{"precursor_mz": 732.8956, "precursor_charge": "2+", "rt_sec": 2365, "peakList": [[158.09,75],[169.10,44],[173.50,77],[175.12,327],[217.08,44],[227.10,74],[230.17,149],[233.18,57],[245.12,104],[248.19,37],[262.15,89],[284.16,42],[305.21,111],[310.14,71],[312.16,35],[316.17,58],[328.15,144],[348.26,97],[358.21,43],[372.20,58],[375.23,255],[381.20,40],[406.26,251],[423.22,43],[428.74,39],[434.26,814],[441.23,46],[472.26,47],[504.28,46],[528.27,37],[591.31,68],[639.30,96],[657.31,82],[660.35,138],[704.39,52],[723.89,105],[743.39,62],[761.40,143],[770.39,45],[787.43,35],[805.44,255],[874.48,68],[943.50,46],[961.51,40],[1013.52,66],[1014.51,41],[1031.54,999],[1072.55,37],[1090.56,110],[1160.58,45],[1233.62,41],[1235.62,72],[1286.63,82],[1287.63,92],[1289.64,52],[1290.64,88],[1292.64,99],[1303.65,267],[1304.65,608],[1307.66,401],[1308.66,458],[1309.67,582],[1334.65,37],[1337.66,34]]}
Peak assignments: 158.09 y1-NH3, 175.12 y1, 217.08 SE internal, 227.10 PE internal, 245.12 y2-NH3, 262.15 y2, 305.21 tag ion, 310.14 PET-H2O internal, 328.15 PET internal, 358.21 y3-NH3, 375.23 y3, 406.26 a1, 434.26 b1, 441.23 PETL internal, 504.28 y4, 528.27 PETLS internal, 591.31 y5, 657.31 PETLSE internal, 660.35 b3, 704.39 y6, 723.89 precursor-H2O++, 743.39 b4-H2O, 761.40 b4, 787.43 y7-H2O, 805.44 y7, 874.48 b5, 943.50 b6-H2O, 961.51 b6, 1013.52 y9-H2O, 1014.51 y9-NH3, 1031.54 y9, 1072.55 b7-H2O, 1090.56 b7
Peptide: [TMTpro]-EPETLSEISR
P(correct): 99%
Alternatives: none in contention
Mods: a TMTpro tag on the N-terminus | Precursor mass error: -1.8 ppm | Share of listed intensity explained: 55% | Bond coverage: 8 of 9 | Protein match: FHF complex subunit HOOK interacting protein 2A (Fhip2a, D4A3I5) | Protein positions: 472-481 | Organism: Rattus norvegicus | Measured neutral mass: 1463.777 Da | Stretches of unproven order: P2-E3

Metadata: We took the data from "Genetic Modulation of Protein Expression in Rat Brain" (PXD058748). Sampled organism(s): Rattus norvegicus. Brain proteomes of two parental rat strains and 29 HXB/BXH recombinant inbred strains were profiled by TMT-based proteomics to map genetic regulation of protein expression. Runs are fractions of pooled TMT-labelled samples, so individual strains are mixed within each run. Sample conditions: material: whole brain. Enzymatic digestion was performed using trypsin. Mass spectrometer: Orbitrap Fusion. Fragmentation method: HCD.